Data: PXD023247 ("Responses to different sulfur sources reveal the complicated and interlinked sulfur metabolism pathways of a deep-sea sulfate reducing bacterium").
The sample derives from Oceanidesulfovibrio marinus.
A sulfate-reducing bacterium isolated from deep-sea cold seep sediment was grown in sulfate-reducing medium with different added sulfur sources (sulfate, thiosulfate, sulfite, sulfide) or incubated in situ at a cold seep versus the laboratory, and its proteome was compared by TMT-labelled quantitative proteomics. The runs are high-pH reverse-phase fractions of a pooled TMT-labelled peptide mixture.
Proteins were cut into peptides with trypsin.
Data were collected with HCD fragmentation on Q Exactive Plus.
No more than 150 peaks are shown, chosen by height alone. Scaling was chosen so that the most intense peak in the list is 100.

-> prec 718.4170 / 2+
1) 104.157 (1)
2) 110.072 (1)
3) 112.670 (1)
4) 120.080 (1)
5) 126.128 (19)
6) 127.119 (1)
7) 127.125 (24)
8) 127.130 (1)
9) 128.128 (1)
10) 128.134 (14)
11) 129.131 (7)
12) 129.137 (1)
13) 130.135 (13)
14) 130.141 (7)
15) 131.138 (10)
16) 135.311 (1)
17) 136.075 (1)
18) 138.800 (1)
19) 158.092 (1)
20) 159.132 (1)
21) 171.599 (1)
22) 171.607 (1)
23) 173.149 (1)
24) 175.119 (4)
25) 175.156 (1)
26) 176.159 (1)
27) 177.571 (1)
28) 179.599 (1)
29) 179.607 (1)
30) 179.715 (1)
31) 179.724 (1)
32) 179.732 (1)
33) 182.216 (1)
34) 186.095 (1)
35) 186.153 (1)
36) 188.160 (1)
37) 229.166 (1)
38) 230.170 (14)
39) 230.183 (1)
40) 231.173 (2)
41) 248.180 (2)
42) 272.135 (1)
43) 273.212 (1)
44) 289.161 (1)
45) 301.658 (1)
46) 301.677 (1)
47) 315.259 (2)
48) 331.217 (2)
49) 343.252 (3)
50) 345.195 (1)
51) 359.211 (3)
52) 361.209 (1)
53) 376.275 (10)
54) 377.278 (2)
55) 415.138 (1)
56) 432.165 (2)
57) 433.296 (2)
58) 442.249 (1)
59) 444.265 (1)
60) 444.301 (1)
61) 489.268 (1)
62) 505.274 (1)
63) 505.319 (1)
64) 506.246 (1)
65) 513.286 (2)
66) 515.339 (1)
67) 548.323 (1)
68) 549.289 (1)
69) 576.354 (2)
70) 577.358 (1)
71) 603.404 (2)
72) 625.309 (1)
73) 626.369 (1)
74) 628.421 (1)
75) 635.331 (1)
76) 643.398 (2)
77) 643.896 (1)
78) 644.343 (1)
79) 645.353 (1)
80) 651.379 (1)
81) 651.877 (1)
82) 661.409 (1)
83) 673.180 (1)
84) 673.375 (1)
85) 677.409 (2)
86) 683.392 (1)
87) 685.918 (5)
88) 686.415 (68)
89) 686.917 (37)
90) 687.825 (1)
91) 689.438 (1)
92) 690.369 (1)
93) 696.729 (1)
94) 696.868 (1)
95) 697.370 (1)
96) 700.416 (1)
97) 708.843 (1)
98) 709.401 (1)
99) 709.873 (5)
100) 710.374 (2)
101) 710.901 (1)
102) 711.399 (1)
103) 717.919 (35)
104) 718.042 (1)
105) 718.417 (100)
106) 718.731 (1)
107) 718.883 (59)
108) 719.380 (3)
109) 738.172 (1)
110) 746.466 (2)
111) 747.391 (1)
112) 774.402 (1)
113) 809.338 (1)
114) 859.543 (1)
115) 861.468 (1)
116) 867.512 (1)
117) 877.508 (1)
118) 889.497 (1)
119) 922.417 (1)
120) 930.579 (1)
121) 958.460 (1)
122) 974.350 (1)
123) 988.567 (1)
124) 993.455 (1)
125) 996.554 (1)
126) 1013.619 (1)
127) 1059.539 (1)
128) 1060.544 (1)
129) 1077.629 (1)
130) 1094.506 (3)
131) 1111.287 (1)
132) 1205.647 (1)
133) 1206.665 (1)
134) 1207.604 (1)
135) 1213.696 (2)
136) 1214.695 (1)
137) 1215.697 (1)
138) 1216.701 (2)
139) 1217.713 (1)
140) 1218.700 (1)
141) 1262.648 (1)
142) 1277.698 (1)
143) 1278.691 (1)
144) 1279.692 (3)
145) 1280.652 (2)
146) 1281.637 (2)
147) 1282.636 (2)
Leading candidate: (tmt)-EM(ox)ALGLAEK(tmt)
Certainty: fairly high, 90%
Could also be: none
PTMs: a TMT 6/10/11-plex tag on the N-terminus, oxidation on M2 and a TMT 6/10/11-plex tag on K9
Elemental formula: C57[13C]8H112N12[15N]2O19S
Monoisotopic mass: 1434.8158 Da
Error: +2.5 ppm
Explained intensity: 63%
Backbone bonds with an ion: 8 of 8
Stretches of unproven order: none
Interpreted peaks: 718.417: precursor^2 | 686.415: precursor-64^2 | 686.917: precursor-64^2 isotope | 127.125: reporter | 126.128: reporter | 128.134: reporter | 230.170: cleaved tag | 130.135: reporter | 376.275: y1 | 131.138: reporter | 130.141: reporter | 129.131: reporter | 359.211: b1 | 576.354: y3 | 746.466: y5 | 331.217: a1 | 513.286: b3-64 | 231.173: cleaved tag isotope | 377.278: y1 isotope | 128.128: reporter | 1013.619: y8-64 | 127.130: reporter | 859.543: y6 | 1060.544: b8 | 626.369: b4-64 | 505.319: y2 | 442.249: b2-64 | 690.369: b4 | 930.579: y7 | 996.554: b8-64 | 689.438: y4 | 127.119: reporter | 709.401: precursor-18^2 | 683.392: b5-64 | 506.246: b2 | 577.358: y3 isotope | 129.137: reporter | 549.289: a3 | 747.391: b5 | 867.512: b7-64
Another precursor seems to contribute: (tmt)-LTAIC(cam)TVC(cam)NR (2+, m/z 718.88): 175.119: y1 | 289.161: y2 | 444.301: b2 | 515.339: b3 | 628.421: b4 | 809.338: y6 | 889.497: b6 | 922.417: y7 | 988.567: b7 | 993.455: y8 | 1094.506: y9 | 1262.648: b9